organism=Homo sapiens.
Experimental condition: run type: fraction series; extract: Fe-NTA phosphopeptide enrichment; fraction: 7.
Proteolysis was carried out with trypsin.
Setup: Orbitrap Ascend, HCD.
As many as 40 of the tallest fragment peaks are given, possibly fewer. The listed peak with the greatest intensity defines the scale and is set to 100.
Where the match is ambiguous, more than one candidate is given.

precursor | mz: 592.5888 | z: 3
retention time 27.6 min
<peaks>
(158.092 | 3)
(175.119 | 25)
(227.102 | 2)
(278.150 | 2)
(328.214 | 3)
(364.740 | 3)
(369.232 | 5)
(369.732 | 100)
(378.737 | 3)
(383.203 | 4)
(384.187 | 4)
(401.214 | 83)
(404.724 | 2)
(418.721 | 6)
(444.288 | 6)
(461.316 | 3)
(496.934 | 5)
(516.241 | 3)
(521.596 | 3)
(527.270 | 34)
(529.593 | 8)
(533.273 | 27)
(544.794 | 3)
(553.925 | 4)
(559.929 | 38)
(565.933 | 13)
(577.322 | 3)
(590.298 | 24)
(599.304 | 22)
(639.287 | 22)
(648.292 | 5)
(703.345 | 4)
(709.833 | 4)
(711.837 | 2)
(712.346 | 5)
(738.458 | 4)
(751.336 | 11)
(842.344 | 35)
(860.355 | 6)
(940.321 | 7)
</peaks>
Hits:
* (+304.21)-RPPT(+79.97)PC(+57.02)S(+79.97)DPER (confidence 0.99)
Modified residues: a TMTpro tag on the N-terminus, phosphorylation on T4, carbamidomethylation on C6 and phosphorylation on S7
Precursor error: +0.6 ppm
Share of listed intensity explained: 63%
Bond coverage: 6 of 10
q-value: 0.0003
Taxon: Homo sapiens
Precursor neutral mass: 1774.745 Da
Order not shown by the fragments: P5-S7, P9-E10
Fragment assignments: 369.732 is b4-H3PO4++ | 401.214 is y3+ | 559.929 is parent-H3PO4+++ | 842.344 is y7-H3PO4+ | 175.119 is y1+ | 639.287 is b8-H3PO4++ | 940.321 is y7+ | 418.721 is b4++ | 384.187 is y3-NH3+ | 383.203 is y3-H2O+ | 738.458 is b4-H3PO4+ | 461.316 is b1+ | 516.241 is y4+ | 158.092 is y1-NH3+ | 328.214 is b3++ | 227.102 is PE internal